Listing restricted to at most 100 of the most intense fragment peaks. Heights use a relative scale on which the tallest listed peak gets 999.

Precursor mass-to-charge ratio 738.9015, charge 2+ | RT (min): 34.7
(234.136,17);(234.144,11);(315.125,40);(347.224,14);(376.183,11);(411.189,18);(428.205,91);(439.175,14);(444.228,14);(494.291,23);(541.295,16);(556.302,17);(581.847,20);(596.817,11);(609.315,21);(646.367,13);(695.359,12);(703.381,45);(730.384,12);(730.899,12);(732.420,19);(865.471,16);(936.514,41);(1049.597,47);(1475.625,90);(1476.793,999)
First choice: ANEILAQKDFLSK [secure, 99%]
Mods: none
Chemical formula: C66H109N17O21
Share of listed intensity explained: 87%
Backbone bonds with an ion: 10 of 12
Neutral mass: 1475.788 Da
Residues whose order the peaks leave open: Q7-K8, S12-K13
Fragment matches: {"y(2)": 234.14, "b(3)": 315.13, "y(3)": 347.22, "int DFL": 376.18, "b(4)-NH3": 411.19, "b(4)": 428.21, "y(4)": 494.29, "b(5)": 541.30, "y(10)(2+)": 581.85, "y(5)": 609.32, "y(11)(2+)": 646.37, "y(12)(2+)": 703.38, "prec-NH3(2+)": 730.38, "y(7)": 865.47, "y(8)": 936.51, "y(9)": 1049.60, "prec": 1476.79}

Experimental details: Digestion enzyme: trypsin.